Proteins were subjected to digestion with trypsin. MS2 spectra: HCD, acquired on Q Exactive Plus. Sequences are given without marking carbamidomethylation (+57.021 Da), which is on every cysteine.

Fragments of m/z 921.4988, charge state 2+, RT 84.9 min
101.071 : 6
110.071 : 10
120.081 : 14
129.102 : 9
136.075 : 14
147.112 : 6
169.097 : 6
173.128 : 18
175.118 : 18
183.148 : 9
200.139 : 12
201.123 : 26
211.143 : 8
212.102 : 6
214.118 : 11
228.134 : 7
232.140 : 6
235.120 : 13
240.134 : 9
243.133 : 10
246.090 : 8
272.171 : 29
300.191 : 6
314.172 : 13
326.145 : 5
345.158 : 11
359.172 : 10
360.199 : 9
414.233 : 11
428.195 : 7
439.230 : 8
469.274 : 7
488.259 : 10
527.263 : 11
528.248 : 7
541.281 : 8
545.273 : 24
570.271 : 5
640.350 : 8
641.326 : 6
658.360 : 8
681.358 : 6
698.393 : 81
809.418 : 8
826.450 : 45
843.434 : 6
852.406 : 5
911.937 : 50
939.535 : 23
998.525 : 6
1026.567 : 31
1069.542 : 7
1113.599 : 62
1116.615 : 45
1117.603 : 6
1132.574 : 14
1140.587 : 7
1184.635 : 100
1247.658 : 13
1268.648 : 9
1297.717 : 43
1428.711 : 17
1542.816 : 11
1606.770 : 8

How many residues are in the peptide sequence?
Length: 17 residues.

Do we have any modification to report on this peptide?
No, nothing to report.

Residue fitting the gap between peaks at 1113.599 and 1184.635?
A gap of 71.036 fits alanine (A), residue mass 71.037.

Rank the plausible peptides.
TVVNMIASSIQPIQNAR
Confidence: near certain

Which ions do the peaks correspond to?
175.118 [y1] | 360.199 [y3] | 488.259 [y4] | 698.393 [y6] | 826.450 [y7] | 939.535 [y8] | 1026.567 [y9] | 1113.599 [y10] | 1184.635 [y11] | 1297.717 [y12] | 201.123 [b2] | 300.191 [b3] | 414.233 [b4] | 545.273 [b5] | 658.360 [b6] | 809.418 [y7-17] | 527.263 [b5-18] | 528.248 [b5-17] | 640.350 [b6-18] | 641.326 [b6-17] | 998.525 [b10-18] | 173.128 [a2] | 183.148 [int. PI-28] | 211.143 [int. PI] | 214.118 [int. VN] | 246.090 [int. NM] | 345.158 [int. VNM] | 359.172 [int. NMI] | 101.071 [Imm-Q]

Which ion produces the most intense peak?
mz=1184.635; ion=y11; description=the last 11 residues (ASSIQPIQNAR), charge 1+

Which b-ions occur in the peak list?
b2, b3, b4, b5 and b6.